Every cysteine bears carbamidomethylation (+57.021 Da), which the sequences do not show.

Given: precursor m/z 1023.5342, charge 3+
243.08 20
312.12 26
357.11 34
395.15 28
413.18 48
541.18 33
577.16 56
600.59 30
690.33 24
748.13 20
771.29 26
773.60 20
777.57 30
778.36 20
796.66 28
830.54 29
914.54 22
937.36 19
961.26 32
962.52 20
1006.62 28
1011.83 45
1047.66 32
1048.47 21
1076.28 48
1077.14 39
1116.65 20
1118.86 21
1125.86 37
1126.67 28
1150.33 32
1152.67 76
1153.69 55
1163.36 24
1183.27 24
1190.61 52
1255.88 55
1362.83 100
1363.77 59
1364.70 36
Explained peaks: [(357.11, "y3"), (830.54, "y7"), (1152.67, "y10"), (1362.83, "y12"), (961.26, "y18^2"), (1011.83, "y19^2"), (1076.28, "y20^2"), (1125.86, "y21^2"), (1190.61, "y22^2"), (1255.88, "y23^2"), (243.08, "b2"), (690.33, "b6"), (1116.65, "y21-H2O^2"), (312.12, "b3-H2O"), (413.18, "b4-H2O"), (541.18, "b5-H2O"), (1153.69, "y10 13C"), (1363.77, "y12 13C")]
Rank 1: [Acetyl]-AESTQMEVETATEGTVPLPPKPTFKPLK
Certainty: 90%
Mods: acetylation on the N-terminus; Intensity explained: 57%; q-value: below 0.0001; From protein: At3g13230 (At3g13230, Q9LTU6); Precursor neutral mass: 3067.581 Da; Stretches of unproven order: A1-E2, S3-Q5, A11-V16, P17-L18, P19-K21, P22-K25, P26-K28

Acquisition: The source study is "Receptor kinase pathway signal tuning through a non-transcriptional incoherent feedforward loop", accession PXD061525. Organism(s): Arabidopsis thaliana. The peptides come from proteins digested with trypsin. The mass spectrometer used for acquisition was Orbitrap Fusion. Expect fragment mass errors of up to 0.5 m/z.